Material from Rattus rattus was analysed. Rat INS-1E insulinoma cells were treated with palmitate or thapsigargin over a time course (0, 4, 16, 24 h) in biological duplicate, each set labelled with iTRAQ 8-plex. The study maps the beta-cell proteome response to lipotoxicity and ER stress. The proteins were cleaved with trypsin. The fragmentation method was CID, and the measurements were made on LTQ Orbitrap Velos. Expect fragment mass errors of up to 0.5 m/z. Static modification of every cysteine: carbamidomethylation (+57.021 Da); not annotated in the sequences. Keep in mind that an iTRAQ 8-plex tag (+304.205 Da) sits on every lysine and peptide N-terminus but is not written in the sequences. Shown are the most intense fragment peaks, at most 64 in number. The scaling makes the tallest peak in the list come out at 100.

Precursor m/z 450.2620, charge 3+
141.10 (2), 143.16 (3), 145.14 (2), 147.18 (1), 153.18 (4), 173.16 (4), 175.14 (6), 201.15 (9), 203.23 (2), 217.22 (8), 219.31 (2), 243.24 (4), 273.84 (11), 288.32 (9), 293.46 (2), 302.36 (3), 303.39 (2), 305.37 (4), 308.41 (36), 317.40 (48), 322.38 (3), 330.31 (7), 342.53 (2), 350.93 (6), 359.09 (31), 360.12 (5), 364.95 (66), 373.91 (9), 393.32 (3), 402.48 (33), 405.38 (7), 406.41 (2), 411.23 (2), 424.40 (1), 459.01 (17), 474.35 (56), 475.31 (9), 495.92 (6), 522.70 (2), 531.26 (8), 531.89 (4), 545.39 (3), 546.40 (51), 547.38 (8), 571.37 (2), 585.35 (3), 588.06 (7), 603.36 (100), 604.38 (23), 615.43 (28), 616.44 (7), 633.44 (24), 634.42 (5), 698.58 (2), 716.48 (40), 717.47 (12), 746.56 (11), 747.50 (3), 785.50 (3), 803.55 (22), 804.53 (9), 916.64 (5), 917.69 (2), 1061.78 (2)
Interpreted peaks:
175.14 y1
288.32 y2
474.35 y4
603.36 y5
302.36 y5²⁺
716.48 y6
359.09 y6²⁺
803.55 y7
402.48 y7²⁺
916.64 y8
459.01 y8²⁺
546.40 b2
273.84 b2²⁺
633.44 b3
317.40 b3²⁺
746.56 b4
373.91 b4²⁺
495.92 b6²⁺
588.06 b8²⁺
585.35 y5-H2O
785.50 y7-H2O
393.32 y7-H2O²⁺
615.43 b3-H2O
364.95 b4-H2O²⁺
405.38 a1
475.31 y4 iso1
547.38 b2 iso1
604.38 y5 iso1
634.42 b3 iso1
717.47 y6 iso1
747.50 b4 iso1
804.53 y7 iso1
917.69 y8 iso1
Top candidate: QISLEDALR
Confidence: confident
Alternatives: none in contention
Formula: C51[13C]7H101N16[15N]O19 | Calculated monoisotopic mass: 1347.7665 Da | Error: -1.7 ppm | Explained intensity: 82% | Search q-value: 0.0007 | From protein: Biliverdin reductase A (Blvra, P46844) | Neutral mass: 1347.764 Da